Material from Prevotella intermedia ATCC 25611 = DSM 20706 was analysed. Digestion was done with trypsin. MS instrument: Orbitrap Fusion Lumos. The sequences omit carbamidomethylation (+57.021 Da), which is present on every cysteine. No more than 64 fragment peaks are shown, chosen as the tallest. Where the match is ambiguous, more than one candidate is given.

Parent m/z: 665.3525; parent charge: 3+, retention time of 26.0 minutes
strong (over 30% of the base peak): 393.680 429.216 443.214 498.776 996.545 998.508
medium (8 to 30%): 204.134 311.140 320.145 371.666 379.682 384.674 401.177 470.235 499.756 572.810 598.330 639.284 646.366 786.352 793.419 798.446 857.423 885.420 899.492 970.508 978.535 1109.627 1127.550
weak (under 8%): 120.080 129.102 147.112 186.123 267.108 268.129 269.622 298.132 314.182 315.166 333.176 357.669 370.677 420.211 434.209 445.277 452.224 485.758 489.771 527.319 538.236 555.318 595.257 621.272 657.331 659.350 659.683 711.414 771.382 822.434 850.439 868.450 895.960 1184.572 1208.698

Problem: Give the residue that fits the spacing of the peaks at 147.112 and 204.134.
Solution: The spacing comes out at 57.022. That corresponds to glycine (G), residue mass 57.021.

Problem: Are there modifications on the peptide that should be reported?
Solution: No, there is none to report.

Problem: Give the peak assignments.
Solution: 120.080 is immonium F | 129.102 is y1-H2O | 147.112 is y1 | 186.123 is y2-H2O | 204.134 is y2 | 267.108 is int. HE | 269.622 is b4^2 | 311.140 is b5-H2O^2 | 315.166 is y3-H2O | 320.145 is b5^2 | 333.176 is y3 | 384.674 is b6-H2O^2 | 393.680 is b6^2 | 401.177 is b3 | 434.209 is b7-H2O^2 | 443.214 is b7^2 | 452.224 is y4-H2O | 470.235 is y4 | 489.771 is y9-H2O^2 | 498.776 is y9^2 | 499.756 is b8^2 | 527.319 is int. PTSIK | 538.236 is b4 | 555.318 is y10^2 | 598.330 is y5 | 621.272 is b5-H2O | 639.284 is b5 | 659.350 is prec-H2O^3 | 659.683 is prec-NH3^3 | 711.414 is y6 | 786.352 is b6 | 798.446 is y7 | 822.434 is b14-H2O^2 | 857.423 is a7 | 885.420 is b7 | 895.960 is b15^2 | 899.492 is y8 | 970.508 is a8 | 978.535 is y9-H2O | 996.545 is y9 | 998.508 is b8 | 1109.627 is y10 | 1208.698 is y11

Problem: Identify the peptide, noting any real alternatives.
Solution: REDHTFVLPTSIKHEGK
Reliability: high
Alternatives: none found

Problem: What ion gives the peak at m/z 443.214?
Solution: The peak at m/z 443.214 is b7^2: the first 7 residues (REDHTFV), charge 2+.

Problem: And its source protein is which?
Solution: Cell surface protein (CTM46_09685, A0A2D3LML3), residues 773 to 789.

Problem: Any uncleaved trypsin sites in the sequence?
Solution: Uncut after R1 and K13; total 2.